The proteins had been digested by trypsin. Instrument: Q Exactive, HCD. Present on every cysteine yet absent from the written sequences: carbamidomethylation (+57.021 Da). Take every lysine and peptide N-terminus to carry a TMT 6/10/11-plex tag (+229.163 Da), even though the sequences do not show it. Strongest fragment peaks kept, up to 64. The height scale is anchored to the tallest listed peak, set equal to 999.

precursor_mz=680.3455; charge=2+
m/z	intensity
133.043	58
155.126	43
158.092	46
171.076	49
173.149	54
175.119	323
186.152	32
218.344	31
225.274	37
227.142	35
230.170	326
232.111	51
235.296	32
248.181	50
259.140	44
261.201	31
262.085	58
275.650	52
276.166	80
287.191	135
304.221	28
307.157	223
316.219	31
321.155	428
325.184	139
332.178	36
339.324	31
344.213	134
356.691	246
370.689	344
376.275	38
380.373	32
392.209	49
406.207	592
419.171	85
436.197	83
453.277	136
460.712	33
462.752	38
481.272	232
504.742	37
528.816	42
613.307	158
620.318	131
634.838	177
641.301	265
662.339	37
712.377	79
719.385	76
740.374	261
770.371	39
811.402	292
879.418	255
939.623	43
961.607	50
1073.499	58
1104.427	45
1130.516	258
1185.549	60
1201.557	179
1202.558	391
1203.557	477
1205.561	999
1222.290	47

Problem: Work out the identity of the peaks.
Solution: b6(2+) = 406.207; b5(2+) = 370.689; cleaved tag = 230.170; y1 = 175.119; b6 = 811.402; b4 = 641.301; b5 = 740.374; y7 = 879.418; b3 = 481.272; a4 = 613.307; a3 = 453.277; b1 = 287.191; b2 = 344.213; y5 = 620.318; y3-NH3 = 419.171; y3 = 436.197; y2 = 276.166; a5 = 712.377; y6 = 719.385; imm C(cam) = 133.043; y9 = 1073.499; internal CT = 262.085; y1-NH3 = 158.092; y2-NH3 = 259.140; b7(2+) = 462.752; a2 = 316.219

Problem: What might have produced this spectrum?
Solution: GGHCVALCTR
Chance of being right: 99%
Close rivals: n/a

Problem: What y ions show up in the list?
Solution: y1, y2, y3, y5, y6, y7 and y9.